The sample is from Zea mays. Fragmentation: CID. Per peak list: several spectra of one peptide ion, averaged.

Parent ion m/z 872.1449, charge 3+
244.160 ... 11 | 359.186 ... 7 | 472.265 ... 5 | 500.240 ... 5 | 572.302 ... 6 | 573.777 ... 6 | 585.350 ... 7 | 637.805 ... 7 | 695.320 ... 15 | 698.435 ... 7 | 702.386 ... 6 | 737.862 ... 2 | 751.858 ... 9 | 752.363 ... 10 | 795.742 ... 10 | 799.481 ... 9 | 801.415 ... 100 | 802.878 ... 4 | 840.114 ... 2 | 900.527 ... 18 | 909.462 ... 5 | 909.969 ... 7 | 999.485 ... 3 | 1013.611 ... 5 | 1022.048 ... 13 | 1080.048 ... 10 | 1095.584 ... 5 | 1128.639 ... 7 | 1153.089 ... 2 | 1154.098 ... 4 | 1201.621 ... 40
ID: VIPDFPKPGIM[Oxidation]FQDITTLLLDPK
ID confidence: very strong
Modifications: oxidation on M11
Molecular formula: C123H196N26O34S
Theoretical neutral mass: 2613.4128 Da
Explained intensity: 75%
Cleavages seen: 15 of 22
What each peak is:
244.160 ... 11 <y2> | 359.186 ... 7 <y3> | 472.265 ... 5 <y4> | 500.240 ... 5 <?> | 572.302 ... 6 <b5> | 573.777 ... 6 <?> | 585.350 ... 7 <y5> | 637.805 ... 7 <?> | 695.320 ... 15 <?> | 698.435 ... 7 <y6> | 702.386 ... 6 <y12++> | 737.862 ... 2 <?> | 751.858 ... 9 <?> | 752.363 ... 10 <?> | 795.742 ... 10 <?> | 799.481 ... 9 <y7> | 801.415 ... 100 <y21+++> | 802.878 ... 4 <?> | 840.114 ... 2 <?> | 900.527 ... 18 <y8> | 909.462 ... 5 <y16++> | 909.969 ... 7 <y16++ isotope> | 999.485 ... 3 <?> | 1013.611 ... 5 <y9> | 1022.048 ... 13 <y18++> | 1080.048 ... 10 <?> | 1095.584 ... 5 <y19++> | 1128.639 ... 7 <y10> | 1153.089 ... 2 <y20++> | 1154.098 ... 4 <?> | 1201.621 ... 40 <y21++>